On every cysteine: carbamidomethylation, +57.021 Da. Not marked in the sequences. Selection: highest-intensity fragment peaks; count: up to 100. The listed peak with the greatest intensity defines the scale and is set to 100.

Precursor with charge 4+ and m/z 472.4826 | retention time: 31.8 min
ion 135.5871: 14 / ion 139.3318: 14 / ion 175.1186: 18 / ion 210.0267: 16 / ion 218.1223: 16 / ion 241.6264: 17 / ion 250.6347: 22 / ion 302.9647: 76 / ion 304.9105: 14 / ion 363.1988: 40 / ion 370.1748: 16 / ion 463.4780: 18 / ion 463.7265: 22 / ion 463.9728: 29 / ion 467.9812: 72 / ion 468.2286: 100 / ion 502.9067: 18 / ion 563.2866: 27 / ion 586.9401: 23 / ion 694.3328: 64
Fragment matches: 175.1186 y1, 241.6264 y4-H2O++, 250.6347 y4++, 363.1988 y3, 467.9812 precursor-H2O++++, 468.2286 precursor-NH3++++, 563.2866 b9++, 586.9401 y14+++, 694.3328 b11++
ID: KPDRERVEDFDHTSR (high)
Molecular formula: C78H123N27O28
Precursor mass error: -0.9 ppm
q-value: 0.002
Protein match: OTU domain-containing protein 4 (OTUD4, Q01804)
Protein's organism: Homo sapiens
Observed mass: 1885.901 Da
Residues whose order the peaks leave open: P2-D9, F10-D11, T13-S14

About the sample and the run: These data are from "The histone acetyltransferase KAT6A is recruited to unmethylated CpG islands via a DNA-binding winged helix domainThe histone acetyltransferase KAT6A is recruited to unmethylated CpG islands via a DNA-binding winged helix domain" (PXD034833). The analysed material came from Homo sapiens. The sample: strain: HEK293; material: cells; extract: FLAG immunoprecipitation. Proteins were proteolysed with trypsin. Spectra from Q Exactive HF, fragmentation method HCD.